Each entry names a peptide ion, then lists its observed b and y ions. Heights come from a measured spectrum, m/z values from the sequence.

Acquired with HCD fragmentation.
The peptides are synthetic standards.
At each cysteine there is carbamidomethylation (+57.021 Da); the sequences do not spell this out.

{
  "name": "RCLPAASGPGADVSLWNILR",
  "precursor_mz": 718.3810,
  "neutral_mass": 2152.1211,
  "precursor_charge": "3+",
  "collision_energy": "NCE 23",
  "mz_array": [175.119,288.203,299.660,317.139,335.179,378.695,401.287,407.205,407.750,430.223,451.266,455.732,484.243,500.801,515.330,519.761,577.275,593.833,598.313,626.809,669.350,670.325,670.870,699.380,701.409,726.867,742.896,756.382,778.415,813.404,814.493,819.906,862.460,876.928,901.525,933.470,967.478,990.012,1000.594,1038.515,1115.621,1153.542,1186.658,1243.679,1252.610,1339.642,1340.732,1397.754,1452.726],
  "intensity_array": [17,17,1,1,10,4,6,3,3,24,1,6,32,8,33,34,45,1,17,47,40,30,73,27,75,16,10,30,3,68,18,15,9,6,100,15,8,6,24,6,42,15,7,7,5,1,8,1,1],
  "annotation": ["y_1","y_2","b_5++","b_2","b_6++","b_7++","y_3","b_8++","y_6++","b_3","y_7++","b_9++","b_10++","y_8++","y_4","b_11++","b_12++","y_10++","b_5","b_13++","b_6","b_14++","y_12++","y_13++","y_5","b_15++","y_14++","b_7","y_15++","b_8","y_6","b_16++","y_17++","b_17++","y_7","b_18++","b_10","b_19++","y_8","b_11","y_9","b_12","y_10","y_11","b_13","b_14","y_12","y_13","b_15"]
}

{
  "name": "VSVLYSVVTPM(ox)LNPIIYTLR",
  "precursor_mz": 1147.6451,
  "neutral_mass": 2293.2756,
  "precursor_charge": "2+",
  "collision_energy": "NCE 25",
  "mz_array": [175.119,286.176,288.203,389.251,399.260,552.314,562.324,649.356,665.398,673.879,748.424,847.492,875.535,948.540,989.578,1249.697,1346.750,1447.798,1546.866,1645.935,1732.967],
  "intensity_array": [3,6,3,7,9,15,12,7,7,3,13,11,14,10,10,3,100,59,40,6,11],
  "annotation": ["y_1","b_3","y_2","y_3","b_4","y_4","b_5","b_6","y_5","y_11++","b_7","b_8","y_7","b_9","y_8","y_10","y_11","y_12","y_13","y_14","y_15"]
}

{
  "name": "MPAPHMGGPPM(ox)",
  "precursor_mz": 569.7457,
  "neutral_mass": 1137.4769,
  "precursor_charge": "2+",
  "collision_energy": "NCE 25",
  "mz_array": [166.053,229.101,263.106,300.138,360.159,390.170,417.180,438.696,474.202,487.223,504.225,534.249,605.242,665.290,722.311,742.301,779.333,839.354,876.385,910.391,973.438,1007.444],
  "intensity_array": [100,8,36,24,35,11,6,26,8,14,65,11,8,16,4,4,32,22,27,25,48,30],
  "annotation": ["y_1","b_2","y_2","b_3","y_3","b_8++","y_4","b_9++","y_5","b_10++","y_10++","b_5","y_6","b_6","b_7","y_7","b_8","y_8","b_9","y_9","b_10","y_10"]
}

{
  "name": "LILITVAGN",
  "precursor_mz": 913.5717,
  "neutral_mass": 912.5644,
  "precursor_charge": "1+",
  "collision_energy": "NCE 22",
  "mz_array": [227.175,261.119,340.259,360.188,453.344,461.235,554.391,574.320,653.460,687.404,724.497,781.518],
  "intensity_array": [4,7,17,8,20,53,32,20,91,17,100,37],
  "annotation": ["b_2","y_3","b_3","y_4","b_4","y_5","b_5","y_6","b_6","y_7","b_7","b_8"]
}

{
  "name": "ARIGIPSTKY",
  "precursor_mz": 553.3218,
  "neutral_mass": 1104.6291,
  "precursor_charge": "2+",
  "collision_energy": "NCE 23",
  "mz_array": [182.081,228.146,304.698,310.176,411.224,462.785,498.256,511.335,595.309,608.388,695.420,796.468,878.498,924.562],
  "intensity_array": [26,4,3,25,6,30,3,95,43,4,25,100,3,15],
  "annotation": ["y_1","b_2","b_6++","y_2","y_3","b_9++","y_4","b_5","y_5","b_6","b_7","b_8","y_8","b_9"]
}

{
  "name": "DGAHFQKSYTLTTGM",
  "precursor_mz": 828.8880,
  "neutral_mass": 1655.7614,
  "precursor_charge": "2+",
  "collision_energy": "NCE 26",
  "mz_array": [150.058,173.056,207.080,244.093,308.127,381.152,409.175,517.738,522.259,528.220,568.262,623.307,624.804,656.279,675.328,707.345,725.852,742.864,754.362,771.375,784.374,786.370,871.406,873.402,1001.497,1034.469,1129.556,1135.517,1248.601,1276.624,1349.648],
  "intensity_array": [27,3,39,3,83,76,89,4,28,54,30,17,44,66,100,53,79,9,58,65,30,7,12,5,16,23,15,27,62,21,16],
  "annotation": ["y_1","b_2","y_2","b_3","y_3","b_4","y_4","b_9++","y_5","b_5","b_10++","y_6","b_11++","b_6","b_12++","y_12++","b_13++","y_13++","b_14++","y_14++","b_7","y_7","b_8","y_8","y_9","b_9","y_10","b_10","b_11","y_11","b_12"]
}

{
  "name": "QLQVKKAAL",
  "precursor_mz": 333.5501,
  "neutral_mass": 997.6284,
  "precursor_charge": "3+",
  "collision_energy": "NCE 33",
  "mz_array": [132.102,203.139,242.150,265.687,274.176,315.221,363.237,379.250,398.756,402.271,435.792,530.366,597.372,629.434,757.493],
  "intensity_array": [100,29,32,4,2,12,1,8,2,54,6,45,4,11,1],
  "annotation": ["y_1","y_2","b_2","y_5++","y_3","y_6++","b_6++","y_7++","b_7++","y_4","y_8++","y_5","b_5","y_6","y_7"]
}

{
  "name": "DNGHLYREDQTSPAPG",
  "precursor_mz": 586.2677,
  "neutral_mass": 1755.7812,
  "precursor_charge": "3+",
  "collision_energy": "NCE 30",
  "mz_array": [173.092,244.129,341.182,424.158,537.242,550.741,614.771,665.295,700.305,708.811,757.337,792.856,1100.476,1228.534,1329.582,1416.614],
  "intensity_array": [100,2,1,4,3,3,7,9,23,22,7,13,3,2,1,2],
  "annotation": ["y_2","y_3","y_4","b_4","b_5","b_9++","b_10++","b_11++","b_6","b_12++","b_13++","b_14++","b_9","b_10","b_11","b_12"]
}

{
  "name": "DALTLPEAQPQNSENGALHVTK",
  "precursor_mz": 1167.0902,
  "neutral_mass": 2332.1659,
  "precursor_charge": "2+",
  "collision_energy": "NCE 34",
  "mz_array": [147.113,187.071,248.160,300.155,347.229,401.203,484.288,597.372,697.855,725.430,839.473,910.450,968.516,1055.548,1169.591,1394.702],
  "intensity_array": [8,53,18,86,12,100,32,18,26,19,18,36,10,17,15,78],
  "annotation": ["y_1","b_2","y_2","b_3","y_3","b_4","y_4","y_5","y_13++","y_7","y_8","y_17++","y_9","y_10","y_11","y_13"]
}

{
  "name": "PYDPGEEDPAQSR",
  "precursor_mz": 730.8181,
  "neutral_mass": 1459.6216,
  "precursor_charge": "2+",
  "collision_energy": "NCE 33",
  "mz_array": [175.119,261.123,262.151,376.150,390.210,461.247,473.203,530.225,543.247,558.299,600.760,659.267,673.326,788.310,802.369,903.337,931.412,988.433,1085.486,1200.513,1363.576],
  "intensity_array": [4,14,4,64,2,1,1,1,28,100,4,2,9,1,11,2,5,12,75,14,4],
  "annotation": ["y_1","b_2","y_2","b_3","y_3","y_4","b_4","b_5","y_10++","y_5","y_11++","b_6","y_6","b_7","y_7","b_8","y_8","y_9","y_10","y_11","y_12"]
}

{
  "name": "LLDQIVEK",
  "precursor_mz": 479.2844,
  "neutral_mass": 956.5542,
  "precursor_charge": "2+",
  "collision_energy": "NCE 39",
  "mz_array": [147.113,227.175,276.155,342.202,375.224,470.261,488.308,616.366,731.393,844.477],
  "intensity_array": [53,33,61,14,100,28,35,25,80,30],
  "annotation": ["y_1","b_2","y_2","b_3","y_3","b_4","y_4","y_5","y_6","y_7"]
}